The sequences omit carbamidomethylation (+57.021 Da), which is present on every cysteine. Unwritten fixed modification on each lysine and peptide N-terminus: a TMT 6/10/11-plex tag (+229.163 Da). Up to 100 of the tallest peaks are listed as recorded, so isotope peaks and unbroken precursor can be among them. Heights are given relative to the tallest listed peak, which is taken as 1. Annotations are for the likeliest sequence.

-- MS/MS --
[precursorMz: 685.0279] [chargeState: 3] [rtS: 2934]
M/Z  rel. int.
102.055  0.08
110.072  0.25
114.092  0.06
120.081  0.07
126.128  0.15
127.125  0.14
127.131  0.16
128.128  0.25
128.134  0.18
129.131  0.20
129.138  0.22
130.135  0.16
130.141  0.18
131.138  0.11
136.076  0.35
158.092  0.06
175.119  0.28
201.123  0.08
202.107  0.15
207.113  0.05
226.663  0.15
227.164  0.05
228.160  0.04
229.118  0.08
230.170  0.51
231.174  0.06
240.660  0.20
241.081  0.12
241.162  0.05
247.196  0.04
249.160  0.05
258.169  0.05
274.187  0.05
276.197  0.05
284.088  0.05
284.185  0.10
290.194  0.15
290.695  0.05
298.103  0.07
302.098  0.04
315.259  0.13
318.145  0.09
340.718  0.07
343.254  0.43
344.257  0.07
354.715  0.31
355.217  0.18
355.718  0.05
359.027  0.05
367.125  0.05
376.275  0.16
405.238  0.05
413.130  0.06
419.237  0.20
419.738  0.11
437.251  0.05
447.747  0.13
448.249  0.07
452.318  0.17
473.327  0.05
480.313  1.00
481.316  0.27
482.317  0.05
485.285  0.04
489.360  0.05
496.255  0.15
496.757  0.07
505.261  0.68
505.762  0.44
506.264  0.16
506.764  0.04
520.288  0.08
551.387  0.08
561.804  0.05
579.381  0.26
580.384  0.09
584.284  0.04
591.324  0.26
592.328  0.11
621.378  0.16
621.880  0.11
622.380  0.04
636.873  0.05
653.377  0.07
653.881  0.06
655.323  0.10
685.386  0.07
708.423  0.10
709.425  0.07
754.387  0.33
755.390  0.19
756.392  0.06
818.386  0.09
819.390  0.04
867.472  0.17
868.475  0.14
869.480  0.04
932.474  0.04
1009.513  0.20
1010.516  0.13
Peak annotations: y1 +R = 175.119; y2 +V = 274.187; y3 +Y = 437.251; y4 +M(ox) = 584.284; y5 +A = 655.323; y6 +Y = 818.386; b1 +L = 343.254; b2 +H = 480.313; b2^2 = 240.660; b3 +V = 579.381; b3^2 = 290.194; b4 +E = 708.423; b4^2 = 354.715; b5^2 +E = 419.237; b6^2 +G = 447.747; b7 +D = 1009.513; b7^2 = 505.261; b8^2 +I = 561.804; y1-NH3 = 158.092; y4-CH4SO = 520.288; y5-CH4SO = 591.324; y6-CH4SO = 754.387; y7-CH4SO = 867.472; b7-H2O^2 = 496.255; a1 = 315.259; a2 = 452.318; a3 = 551.387; VE-CO internal = 201.123; VE internal = 229.118; EGD-H2O internal = 284.088; EGD internal = 302.098; imm. E = 102.055; imm. H = 110.072; imm. Y = 136.076; whole tag = 230.170; tag reporter = 126.128; tag reporter = 127.125; tag reporter = 127.131; tag reporter = 128.128; tag reporter = 128.134; tag reporter = 129.131; tag reporter = 129.138; tag reporter = 130.135; tag reporter = 130.141; tag reporter = 131.138; whole tag 13C = 231.174; b2^2 13C = 241.162; b3^2 13C = 290.695; b1 13C = 344.257; b4^2 13C = 355.217; b4^2 13C2 = 355.718; b5^2 13C = 419.738; b6^2 13C = 448.249; b2 13C = 481.316; b2 13C2 = 482.317; b7-H2O^2 13C = 496.757; b7^2 13C = 505.762; b7^2 13C2 = 506.264; b7^2 13C3 = 506.764; b3 13C = 580.384; y5-CH4SO 13C = 592.328; b4 13C = 709.425; y6-CH4SO 13C = 755.390; y6-CH4SO 13C2 = 756.392; y6 13C = 819.390; y7-CH4SO 13C = 868.475; y7-CH4SO 13C2 = 869.480; b7 13C = 1010.516
Assignment: LHVEEGDILYAM(ox)YVR
Confidence in the match: high, 99%
PTMs: oxidation on M12 | Elemental formula: C90[13C]4H146N21[15N]O27S | Calculated mass: 2052.0553 Da | Precursor error: +3.2 ppm | Matched intensity: 83% | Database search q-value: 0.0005 | Source protein: Volume-regulated anion channel subunit LRRC8C (Lrrc8c, Q8R502) | Protein positions: 250-264 | Organism: Mus musculus | Measured neutral mass: 2052.062 Da | Residues whose order the peaks leave open: none

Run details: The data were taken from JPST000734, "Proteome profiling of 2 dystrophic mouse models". Sample origin: Mus musculus. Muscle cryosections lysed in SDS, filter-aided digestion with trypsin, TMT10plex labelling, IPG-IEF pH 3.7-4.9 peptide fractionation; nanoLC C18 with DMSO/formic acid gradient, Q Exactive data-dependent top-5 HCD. Sample details: strain: C57BL/6 background; material: tibialis anterior muscle; health: mixed: healthy and Duchenne muscular dystrophy models; multiplexed genotypes: wild type, mdx, mdx52 (3 mice each); fraction: IEF fraction 57. Enzyme used for proteolysis: trypsin. Measured on Q Exactive (HCD).